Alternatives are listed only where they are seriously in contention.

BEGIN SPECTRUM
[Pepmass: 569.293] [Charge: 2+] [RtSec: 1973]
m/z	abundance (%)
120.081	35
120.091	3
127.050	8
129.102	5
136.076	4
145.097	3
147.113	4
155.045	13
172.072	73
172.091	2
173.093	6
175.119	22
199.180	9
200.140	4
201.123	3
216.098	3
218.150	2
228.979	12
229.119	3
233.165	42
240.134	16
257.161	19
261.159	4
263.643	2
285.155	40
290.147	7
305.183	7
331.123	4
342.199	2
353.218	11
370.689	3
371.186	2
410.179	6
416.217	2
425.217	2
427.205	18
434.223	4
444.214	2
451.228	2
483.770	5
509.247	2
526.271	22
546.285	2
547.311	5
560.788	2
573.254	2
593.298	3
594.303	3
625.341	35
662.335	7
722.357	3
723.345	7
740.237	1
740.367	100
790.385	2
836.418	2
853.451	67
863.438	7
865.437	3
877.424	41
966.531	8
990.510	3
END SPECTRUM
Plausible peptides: {"FLSQDLESAK": "high, 99%"}
Chemical formula: C50H80N12O18
Cleavages seen: 9 of 9
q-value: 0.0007
Precursor neutral mass: 1136.571 Da
Order not shown by the fragments: none
Fragment annotation:
147.11  y1 +K
218.15  y2 +A
305.18  y3 +S
434.22  y4 +E
547.31  y5 +L
662.34  y6 +D
790.39  y7 +Q
877.42  y8 +S
990.51  y9 +L
261.16  b2 +FL
129.10  y1-H2O
200.14  y2-H2O
201.12  y2-NH3
416.22  y4-H2O
233.17  a2
331.12  SQD internal
120.08  imm(F)

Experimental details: Digestion of the proteins employed trypsin. Instrument: Orbitrap Exploris 480, HCD.